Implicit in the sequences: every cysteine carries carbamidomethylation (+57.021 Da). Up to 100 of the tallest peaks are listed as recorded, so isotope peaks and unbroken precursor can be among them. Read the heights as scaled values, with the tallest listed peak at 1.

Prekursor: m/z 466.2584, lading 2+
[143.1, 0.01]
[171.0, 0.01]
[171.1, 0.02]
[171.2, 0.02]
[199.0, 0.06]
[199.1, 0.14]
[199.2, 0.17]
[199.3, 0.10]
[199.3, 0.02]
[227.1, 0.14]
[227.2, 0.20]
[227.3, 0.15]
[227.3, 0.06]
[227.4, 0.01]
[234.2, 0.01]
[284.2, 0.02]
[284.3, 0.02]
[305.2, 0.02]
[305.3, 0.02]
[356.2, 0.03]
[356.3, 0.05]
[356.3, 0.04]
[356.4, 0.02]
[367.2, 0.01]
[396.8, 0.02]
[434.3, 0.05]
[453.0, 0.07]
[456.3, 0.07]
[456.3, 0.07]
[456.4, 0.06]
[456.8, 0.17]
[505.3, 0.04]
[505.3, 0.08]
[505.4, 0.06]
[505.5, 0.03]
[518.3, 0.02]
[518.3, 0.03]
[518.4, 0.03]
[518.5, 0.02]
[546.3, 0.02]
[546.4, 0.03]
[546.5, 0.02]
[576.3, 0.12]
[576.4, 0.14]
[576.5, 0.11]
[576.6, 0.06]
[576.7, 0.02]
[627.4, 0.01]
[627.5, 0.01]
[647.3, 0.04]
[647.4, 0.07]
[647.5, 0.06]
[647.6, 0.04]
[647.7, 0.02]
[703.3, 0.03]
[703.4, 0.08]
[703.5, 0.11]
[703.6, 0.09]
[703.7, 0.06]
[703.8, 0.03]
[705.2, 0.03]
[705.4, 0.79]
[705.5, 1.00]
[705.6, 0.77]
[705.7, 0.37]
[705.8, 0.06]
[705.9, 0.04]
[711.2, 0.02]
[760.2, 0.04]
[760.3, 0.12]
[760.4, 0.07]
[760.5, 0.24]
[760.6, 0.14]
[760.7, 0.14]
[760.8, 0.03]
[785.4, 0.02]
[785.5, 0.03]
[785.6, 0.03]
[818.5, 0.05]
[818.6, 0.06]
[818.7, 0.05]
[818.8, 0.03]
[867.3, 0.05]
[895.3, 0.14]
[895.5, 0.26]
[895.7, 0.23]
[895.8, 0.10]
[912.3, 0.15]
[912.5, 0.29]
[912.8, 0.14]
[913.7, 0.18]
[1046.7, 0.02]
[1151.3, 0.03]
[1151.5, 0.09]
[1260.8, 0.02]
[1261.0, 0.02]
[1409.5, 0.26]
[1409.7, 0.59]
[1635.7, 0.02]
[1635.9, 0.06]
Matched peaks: y3 +ASK at 305.3, y4 +E at 434.3, y5 +A at 505.3, y6 +A at 576.4, y7 +E at 705.5, y8 +L at 818.6, b2 +IL at 227.2, b3 +E at 356.3, b6 +AAE at 627.4, b8 +AS at 785.5, a2 at 199.2
Suggested sequence: ILEAAEASK
Chance of being right: 90%
Modified residues: none
Matched intensity: 18%
Cleavages seen: 7 of 8
Neutral mass: 930.502 Da
Termini: one end was not made by the enzyme

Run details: Organisms in this study: Mycoplasmoides genitalium G37 and Mycoplasma mycoides subsp. capri str. GM12. Experimental condition: strain: JCVI-Syn3A; material: membrane-enriched cell fraction; genotype: synthetic minimal genome; medium: SP4 medium with 3 mg/mL maltose; time: stationary phase; extract: trypsin/Lys-C digest, C18 cleanup. Peptides were generated by digestion with trypsin. The data come from LTQ Orbitrap Velos Pro. Fragment masses are of low resolution, good to about 0.5 m/z.